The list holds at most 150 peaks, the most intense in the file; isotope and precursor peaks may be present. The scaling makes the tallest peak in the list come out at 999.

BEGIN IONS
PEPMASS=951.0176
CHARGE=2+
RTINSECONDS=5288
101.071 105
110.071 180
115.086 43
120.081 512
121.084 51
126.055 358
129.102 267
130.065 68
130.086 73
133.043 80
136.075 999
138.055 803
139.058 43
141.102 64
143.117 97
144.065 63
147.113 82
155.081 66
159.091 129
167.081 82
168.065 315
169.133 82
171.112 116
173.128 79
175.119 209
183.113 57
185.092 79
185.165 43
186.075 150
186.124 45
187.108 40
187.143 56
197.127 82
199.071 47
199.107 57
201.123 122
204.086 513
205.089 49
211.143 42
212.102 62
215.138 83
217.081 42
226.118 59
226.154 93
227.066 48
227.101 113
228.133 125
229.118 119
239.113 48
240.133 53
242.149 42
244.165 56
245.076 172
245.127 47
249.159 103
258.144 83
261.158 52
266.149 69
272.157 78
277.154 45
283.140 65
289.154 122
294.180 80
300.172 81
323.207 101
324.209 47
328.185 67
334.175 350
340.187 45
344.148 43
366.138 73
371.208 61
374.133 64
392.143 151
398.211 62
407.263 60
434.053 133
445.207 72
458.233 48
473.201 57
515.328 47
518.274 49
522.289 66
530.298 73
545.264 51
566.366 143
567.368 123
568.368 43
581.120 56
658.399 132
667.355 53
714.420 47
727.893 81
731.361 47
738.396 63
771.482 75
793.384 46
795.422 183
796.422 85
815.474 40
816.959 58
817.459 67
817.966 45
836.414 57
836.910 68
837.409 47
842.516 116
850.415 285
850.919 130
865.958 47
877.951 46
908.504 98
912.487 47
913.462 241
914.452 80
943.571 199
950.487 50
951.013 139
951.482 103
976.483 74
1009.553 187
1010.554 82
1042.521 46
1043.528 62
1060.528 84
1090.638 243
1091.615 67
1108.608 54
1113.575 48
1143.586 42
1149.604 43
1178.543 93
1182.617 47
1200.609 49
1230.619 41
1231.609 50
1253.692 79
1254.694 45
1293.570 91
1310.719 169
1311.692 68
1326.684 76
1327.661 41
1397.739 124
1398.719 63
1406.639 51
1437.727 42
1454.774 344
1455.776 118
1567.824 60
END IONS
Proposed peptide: GLYLGSGYFTAIQNLRK
Confidence in the match: 0.99
Modified residues: none
Molecular formula: C88H137N23O24
Monoisotopic mass: 1900.0207 Da
Precursor mass error: -0.0 ppm
Intensity explained: 31%
Source protein: Lactotransferrin (LTF, P02788)
Species: Homo sapiens
Observed mass: 1900.021 Da
Peptide ends: one end was not made by the enzyme
Stretches of unproven order: G1-L2, Q13-R16
Peak labels: 101.071 imm Q, 120.081 imm F, 121.084 imm F iso1, 129.102 y_1-H2O, 130.086 y_1-NH3, 136.075 imm Y, 143.117 a_2, 147.113 y_1, 171.112 b_2, 240.133 int LGS-H2O, 258.144 int LGS, 334.175 b_3, 658.399 y_5, 727.893 y_13^2+, 771.482 y_6, 793.384 b_8-H2O, 842.516 y_7, 865.958 y_15^2+, 877.951 b_16^2+, 943.571 y_8, 951.013 precursor^2+, 1090.638 y_9, 1253.692 y_10, 1254.694 y_10 iso1, 1310.719 y_11, 1397.739 y_12, 1437.727 y_13-NH3, 1454.774 y_13, 1455.776 y_13 iso1

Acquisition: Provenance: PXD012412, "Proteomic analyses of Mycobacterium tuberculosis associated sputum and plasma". The study covers Mycobacterium tuberculosis and Homo sapiens. Sample details: extract: FASP tryptic digest. Proteolytic enzyme: trypsin. Recorded with HCD fragmentation (instrument: Q Exactive).